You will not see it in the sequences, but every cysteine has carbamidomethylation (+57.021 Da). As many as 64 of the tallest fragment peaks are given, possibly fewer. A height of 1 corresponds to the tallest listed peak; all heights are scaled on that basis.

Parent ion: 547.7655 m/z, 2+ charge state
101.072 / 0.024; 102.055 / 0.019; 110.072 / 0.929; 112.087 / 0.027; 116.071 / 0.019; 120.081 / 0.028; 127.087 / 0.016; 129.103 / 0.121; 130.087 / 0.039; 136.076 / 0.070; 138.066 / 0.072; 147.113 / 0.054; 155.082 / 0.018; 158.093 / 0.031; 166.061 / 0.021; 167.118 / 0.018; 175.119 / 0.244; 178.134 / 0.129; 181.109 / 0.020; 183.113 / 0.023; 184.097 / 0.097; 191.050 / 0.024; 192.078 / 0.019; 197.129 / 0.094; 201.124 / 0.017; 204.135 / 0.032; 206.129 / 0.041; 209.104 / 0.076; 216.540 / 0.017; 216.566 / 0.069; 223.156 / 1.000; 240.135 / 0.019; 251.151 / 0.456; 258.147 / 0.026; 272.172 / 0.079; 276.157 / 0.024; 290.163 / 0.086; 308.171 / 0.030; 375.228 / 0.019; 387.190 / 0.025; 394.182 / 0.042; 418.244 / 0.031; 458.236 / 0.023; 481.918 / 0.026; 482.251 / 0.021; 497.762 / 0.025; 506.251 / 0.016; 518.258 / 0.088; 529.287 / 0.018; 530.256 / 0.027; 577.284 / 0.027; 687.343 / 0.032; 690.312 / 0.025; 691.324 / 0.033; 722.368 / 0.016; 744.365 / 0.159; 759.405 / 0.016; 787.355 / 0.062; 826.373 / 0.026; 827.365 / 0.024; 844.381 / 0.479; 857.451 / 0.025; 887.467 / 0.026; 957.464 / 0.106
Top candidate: HIGPGDK[+100.0160]DR, 99%
Mods: succinylation on K7; Molecular formula: C45H71N15O17; Monoisotopic mass: 1093.5152 Da; Precursor mass error: +1.1 ppm; Intensity explained: 67%; Bonds covered: 6 of 8; Protein match: Glycine dehydrogenase (decarboxylating), mitochondrial (Gldc, Q91W43); Residues: 72-80; Species: Mus musculus; Measured neutral mass: 1093.516 Da; Order taken from the database: G5-D6, K7-D8
Assignments: 223.156 is a2 | 110.072 is immonium H | 844.381 is y7 | 251.151 is b2 | 175.119 is y1 | 957.464 is y8 | 518.258 is y3 | 290.163 is b3-H2O | 787.355 is y6 | 394.182 is y6^2+ | 158.093 is y1-NH3 | 308.171 is b3 | 112.087 is immonium R-NH3 | 577.284 is b6 | 826.373 is y7-H2O | 690.312 is y5 | 827.365 is y7-NH3 | 155.082 is internal GP | 127.087 is internal GP-CO

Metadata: Source organism: Mus musculus. The sample: strain: C57BL/6; material: brain tissue; treatment: sham (saline injection); time: 3 days after surgery; extract: succinyllysine-enriched peptides. The protein sample was treated with trypsin for digestion. Acquired on Q Exactive HF with HCD.